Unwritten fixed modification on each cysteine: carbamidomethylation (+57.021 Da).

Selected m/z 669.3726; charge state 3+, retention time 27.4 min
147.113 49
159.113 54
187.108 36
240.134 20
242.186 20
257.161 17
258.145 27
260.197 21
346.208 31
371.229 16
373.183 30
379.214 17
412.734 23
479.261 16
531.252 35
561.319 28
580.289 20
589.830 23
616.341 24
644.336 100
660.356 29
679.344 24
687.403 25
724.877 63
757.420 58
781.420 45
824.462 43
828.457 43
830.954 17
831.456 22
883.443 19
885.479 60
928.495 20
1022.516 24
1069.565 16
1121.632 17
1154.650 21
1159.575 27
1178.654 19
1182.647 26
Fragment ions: 147.113 -> y1, 257.161 -> y2-H2O, 258.145 -> y2-NH3, 346.208 -> y3, 373.183 -> b3, 379.214 -> b7 2+, 412.734 -> y7 2+, 479.261 -> internal-HELV, 531.252 -> b5, 561.319 -> y10 2+, 589.830 -> y11 2+, 616.341 -> y12-H2O 2+, 644.336 -> b6, 660.356 -> b13 2+, 687.403 -> y6, 724.877 -> b14 2+, 757.420 -> b7, 781.420 -> b15 2+, 824.462 -> y7, 828.457 -> b8, 830.954 -> b16 2+, 831.456 -> b16 2+ 13C, 885.479 -> b9, 1069.565 -> b11, 1121.632 -> y10, 1154.650 -> a12, 1178.654 -> y11, 1182.647 -> b12
Ranking:
- RTDGTILAGPSIHELVAQK (confident)
Modified residues: none
Calculated monoisotopic mass: 2005.0956 Da
Intensity explained: 75%
Cleavages seen: 13 of 18
Protein match: Iron-regulated protein (VSAL_I1786, B6EN60)
Organism: Aliivibrio salmonicida
Measured neutral mass: 2005.096 Da
Order not shown by the fragments: R1-D3, G4-T5, P10-S11, A17-Q18

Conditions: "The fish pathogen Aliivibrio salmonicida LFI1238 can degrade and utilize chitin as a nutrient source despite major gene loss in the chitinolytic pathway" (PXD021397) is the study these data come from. Species: Aliivibrio salmonicida LFI1238. Protease for the digest: trypsin. MS/MS on Q Exactive, fragmentation by HCD.